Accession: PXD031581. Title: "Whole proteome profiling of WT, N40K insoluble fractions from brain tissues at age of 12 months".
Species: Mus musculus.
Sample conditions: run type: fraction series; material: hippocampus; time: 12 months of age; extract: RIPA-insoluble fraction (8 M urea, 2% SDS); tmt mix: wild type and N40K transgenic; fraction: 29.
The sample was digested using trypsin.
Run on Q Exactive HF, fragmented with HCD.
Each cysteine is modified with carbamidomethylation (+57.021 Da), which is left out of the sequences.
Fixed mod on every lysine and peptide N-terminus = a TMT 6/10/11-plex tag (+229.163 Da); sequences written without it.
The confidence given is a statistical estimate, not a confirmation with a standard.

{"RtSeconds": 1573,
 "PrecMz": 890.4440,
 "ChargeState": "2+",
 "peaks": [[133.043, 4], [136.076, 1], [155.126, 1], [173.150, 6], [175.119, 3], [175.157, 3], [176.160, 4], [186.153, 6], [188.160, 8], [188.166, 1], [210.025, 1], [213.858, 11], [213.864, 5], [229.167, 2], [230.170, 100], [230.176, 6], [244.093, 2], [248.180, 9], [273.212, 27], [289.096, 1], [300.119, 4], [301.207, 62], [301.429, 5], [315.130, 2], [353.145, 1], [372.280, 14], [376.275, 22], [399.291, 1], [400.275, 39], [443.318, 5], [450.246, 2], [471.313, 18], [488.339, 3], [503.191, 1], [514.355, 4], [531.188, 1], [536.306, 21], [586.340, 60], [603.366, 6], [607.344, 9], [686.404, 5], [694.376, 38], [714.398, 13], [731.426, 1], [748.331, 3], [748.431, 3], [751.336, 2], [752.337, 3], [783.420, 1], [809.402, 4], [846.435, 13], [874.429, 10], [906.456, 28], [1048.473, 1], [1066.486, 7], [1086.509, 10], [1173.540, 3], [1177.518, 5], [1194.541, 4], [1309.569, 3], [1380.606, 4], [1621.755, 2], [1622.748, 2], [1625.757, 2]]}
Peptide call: AVADQCPDSACK
Posterior probability: 0.99
Precursor error: +2.1 ppm
Bonds covered: 11 of 11
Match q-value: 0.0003
Species: Mus musculus
Fragment assignments:
376.275  y1 +K
536.306  y2 +C
607.344  y3 +A
694.376  y4 +S
809.402  y5 +D
906.456  y6 +P
1066.486  y7 +C
1194.541  y8 +Q
1309.569  y9 +D
1380.606  y10 +A
301.207  b1 +A
400.275  b2 +V
471.313  b3 +A
586.340  b4 +D
714.398  b5 +Q
874.429  b6 +C
1086.509  b8 +PD
1173.540  b9 +S
1048.473  y7-18
1177.518  y8-17
273.212  a1
372.280  a2
443.318  a3
686.404  a5
846.435  a6
244.093  internal DQ
289.096  internal QC
300.119  internal PDS
315.130  internal ADQ
531.188  internal PDSAC
133.043  imm C(cam)
230.170  intact tag